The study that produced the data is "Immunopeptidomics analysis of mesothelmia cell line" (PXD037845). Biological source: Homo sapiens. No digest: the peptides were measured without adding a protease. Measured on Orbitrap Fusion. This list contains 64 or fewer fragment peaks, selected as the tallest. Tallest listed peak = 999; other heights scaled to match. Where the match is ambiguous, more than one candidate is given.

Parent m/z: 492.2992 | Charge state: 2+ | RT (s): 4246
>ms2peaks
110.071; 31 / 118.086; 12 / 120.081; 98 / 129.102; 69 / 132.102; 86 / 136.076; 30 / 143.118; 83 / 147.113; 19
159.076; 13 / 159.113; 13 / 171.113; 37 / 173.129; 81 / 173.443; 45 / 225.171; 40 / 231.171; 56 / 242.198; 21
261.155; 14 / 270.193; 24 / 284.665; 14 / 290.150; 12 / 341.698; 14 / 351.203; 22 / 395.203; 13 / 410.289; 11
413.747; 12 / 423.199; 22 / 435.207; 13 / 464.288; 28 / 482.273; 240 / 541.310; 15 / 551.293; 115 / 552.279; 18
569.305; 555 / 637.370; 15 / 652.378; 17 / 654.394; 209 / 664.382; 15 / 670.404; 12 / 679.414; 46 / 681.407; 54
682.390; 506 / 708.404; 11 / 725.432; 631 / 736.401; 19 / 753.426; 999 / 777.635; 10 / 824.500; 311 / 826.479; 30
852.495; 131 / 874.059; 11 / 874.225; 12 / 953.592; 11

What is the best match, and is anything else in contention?
RIPDSIAVI [very high, 99%]

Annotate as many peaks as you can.
- y1 +I, 132.102
- y2 +V, 231.171
- b2 +RI, 270.193
- b4 +PD, 482.273
- b5 +S, 569.305
- b6 +I, 682.390
- b6++, 341.698
- b7 +A, 753.426
- b8 +V, 852.495
- b5-H2O, 551.293
- b5-NH3, 552.279
- b6-H2O, 664.382
- b7-NH3, 736.401
- a2, 242.198
- a5, 541.310
- a6, 654.394
- a7, 725.432
- a8, 824.500
- AV-CO internal, 143.118
- AV internal, 171.113

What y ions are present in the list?
y1 and y2.

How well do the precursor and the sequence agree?
m/z (calc) = 492.2978; error = +2.8 ppm.